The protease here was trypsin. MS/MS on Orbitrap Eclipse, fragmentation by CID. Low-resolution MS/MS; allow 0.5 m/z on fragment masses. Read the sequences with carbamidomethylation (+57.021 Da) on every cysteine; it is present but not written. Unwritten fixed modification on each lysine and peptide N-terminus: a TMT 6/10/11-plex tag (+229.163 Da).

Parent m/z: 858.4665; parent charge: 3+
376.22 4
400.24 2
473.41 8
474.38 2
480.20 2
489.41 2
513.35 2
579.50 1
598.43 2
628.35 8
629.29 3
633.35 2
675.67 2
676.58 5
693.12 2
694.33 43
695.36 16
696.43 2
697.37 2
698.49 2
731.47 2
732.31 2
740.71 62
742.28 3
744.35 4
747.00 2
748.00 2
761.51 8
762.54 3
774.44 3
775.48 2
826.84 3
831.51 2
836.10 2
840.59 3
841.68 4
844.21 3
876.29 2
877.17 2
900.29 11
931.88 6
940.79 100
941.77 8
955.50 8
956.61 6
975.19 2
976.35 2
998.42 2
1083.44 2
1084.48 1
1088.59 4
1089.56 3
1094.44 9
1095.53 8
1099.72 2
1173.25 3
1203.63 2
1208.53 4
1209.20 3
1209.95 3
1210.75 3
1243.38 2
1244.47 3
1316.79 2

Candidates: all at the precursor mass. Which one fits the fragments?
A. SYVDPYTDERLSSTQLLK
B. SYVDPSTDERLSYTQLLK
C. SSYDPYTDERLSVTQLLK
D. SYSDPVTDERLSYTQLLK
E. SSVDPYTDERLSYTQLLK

B = SYVDPSTDERLSYTQLLK.

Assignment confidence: secure
Fragment assignments: y1 = 376.22, y2 = 489.41, b4 = 694.33, b4 13C = 695.36, y10^2 = 740.71, y5 = 831.51, y14^2 = 940.79, b8 = 1094.44, b8 13C = 1095.53